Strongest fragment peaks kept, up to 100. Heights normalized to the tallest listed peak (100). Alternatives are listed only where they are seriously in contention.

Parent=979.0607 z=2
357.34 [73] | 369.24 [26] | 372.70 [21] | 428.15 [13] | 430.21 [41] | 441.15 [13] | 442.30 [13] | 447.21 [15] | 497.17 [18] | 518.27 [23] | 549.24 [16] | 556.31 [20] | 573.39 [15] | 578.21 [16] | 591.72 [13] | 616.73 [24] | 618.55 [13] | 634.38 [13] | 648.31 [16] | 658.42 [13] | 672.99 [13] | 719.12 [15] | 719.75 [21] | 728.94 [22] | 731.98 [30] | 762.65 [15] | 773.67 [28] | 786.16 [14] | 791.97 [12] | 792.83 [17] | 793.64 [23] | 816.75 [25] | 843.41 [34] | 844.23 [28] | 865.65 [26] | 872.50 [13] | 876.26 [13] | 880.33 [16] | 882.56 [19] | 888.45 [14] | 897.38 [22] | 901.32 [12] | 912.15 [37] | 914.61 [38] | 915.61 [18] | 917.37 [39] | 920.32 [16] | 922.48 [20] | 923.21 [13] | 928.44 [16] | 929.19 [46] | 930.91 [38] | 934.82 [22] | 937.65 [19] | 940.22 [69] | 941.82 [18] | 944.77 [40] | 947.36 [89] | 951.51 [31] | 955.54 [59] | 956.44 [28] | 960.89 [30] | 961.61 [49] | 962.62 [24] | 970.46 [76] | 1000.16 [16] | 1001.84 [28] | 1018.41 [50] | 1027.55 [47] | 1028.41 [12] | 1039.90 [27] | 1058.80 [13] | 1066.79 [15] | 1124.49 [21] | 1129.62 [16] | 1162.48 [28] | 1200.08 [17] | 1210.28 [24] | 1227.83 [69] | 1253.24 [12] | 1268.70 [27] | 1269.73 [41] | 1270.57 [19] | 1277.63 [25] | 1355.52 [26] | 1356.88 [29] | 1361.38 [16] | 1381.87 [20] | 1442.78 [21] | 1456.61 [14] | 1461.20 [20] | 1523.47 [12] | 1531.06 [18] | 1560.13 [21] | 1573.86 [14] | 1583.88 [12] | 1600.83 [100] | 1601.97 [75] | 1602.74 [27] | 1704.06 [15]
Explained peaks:
  357.34 y3 +PIK
  930.91 y9
  1356.88 y14
  1704.06 y17 +IYA
  901.32 y18++ +P
  658.42 b6
  843.41 b8 +NA
  1027.55 b10 +IA
  1227.83 b12 +TV
  1442.78 b14 +QS
  1600.83 b16 +SA
  1573.86 y16-NH3
  1583.88 b16-NH3
  573.39 a5
  970.46 parent-H2O++
  1028.41 b10 13C
  1601.97 b16 13C
Candidate sequences:
1) RPIYAGNAIATVQSSAPIK: confident
Elemental formula: C87H145N25O26 | Monoisotopic mass: 1956.0793 Da | Error: +14.1 ppm | Share of listed intensity explained: 25% | Residues whose order the peaks leave open: I3-A5, N7-A8, I9-A10, T11-V12, Q13-S14, S15-A16, P17-K19

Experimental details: Experimental condition: organism: Azotobacter chroococcum; strain: NCIMB 8003; material: cells. Cleavage enzyme: trypsin. Acquired on Orbitrap Fusion with CID. Fragment masses are of low resolution, good to about 0.5 m/z.